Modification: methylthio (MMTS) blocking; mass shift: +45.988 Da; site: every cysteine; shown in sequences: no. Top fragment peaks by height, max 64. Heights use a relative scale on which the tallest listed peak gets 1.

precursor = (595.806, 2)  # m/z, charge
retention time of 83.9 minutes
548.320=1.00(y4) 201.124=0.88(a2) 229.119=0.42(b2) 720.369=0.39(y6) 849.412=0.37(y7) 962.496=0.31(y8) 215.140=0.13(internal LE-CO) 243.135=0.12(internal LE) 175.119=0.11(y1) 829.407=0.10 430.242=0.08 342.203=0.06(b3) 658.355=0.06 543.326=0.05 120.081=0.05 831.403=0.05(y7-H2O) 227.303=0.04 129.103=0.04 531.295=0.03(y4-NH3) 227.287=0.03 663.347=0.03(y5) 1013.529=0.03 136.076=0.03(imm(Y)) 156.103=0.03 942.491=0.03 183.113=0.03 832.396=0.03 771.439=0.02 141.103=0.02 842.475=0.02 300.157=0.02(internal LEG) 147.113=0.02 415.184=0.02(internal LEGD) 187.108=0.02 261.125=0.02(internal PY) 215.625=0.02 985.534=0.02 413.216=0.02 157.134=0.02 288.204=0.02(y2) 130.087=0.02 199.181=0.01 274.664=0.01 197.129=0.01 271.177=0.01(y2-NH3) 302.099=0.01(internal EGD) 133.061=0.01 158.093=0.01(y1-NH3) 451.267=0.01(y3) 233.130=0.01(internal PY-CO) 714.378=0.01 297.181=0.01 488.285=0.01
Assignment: DILEGDPYLR
Match confidence: 0.99
Competing matches: nothing close
Mods: none; Elemental formula: C53H83N13O18; Theoretical neutral mass: 1189.5979 Da; Explained intensity: 82%; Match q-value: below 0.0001; Order not fixed by the main ion series: D1-I2

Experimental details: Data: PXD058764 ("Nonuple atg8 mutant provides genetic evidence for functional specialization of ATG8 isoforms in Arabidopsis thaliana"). Sample: Arabidopsis thaliana. Sample details: strain: Col-0; material: seedlings, 7-day-old; extract: streptavidin pull-down of biotinylated proteins, on-bead trypsin digest. The peptides come from proteins digested with trypsin. The instrument in this experiment was Orbitrap Exploris 480; ions were fragmented by HCD.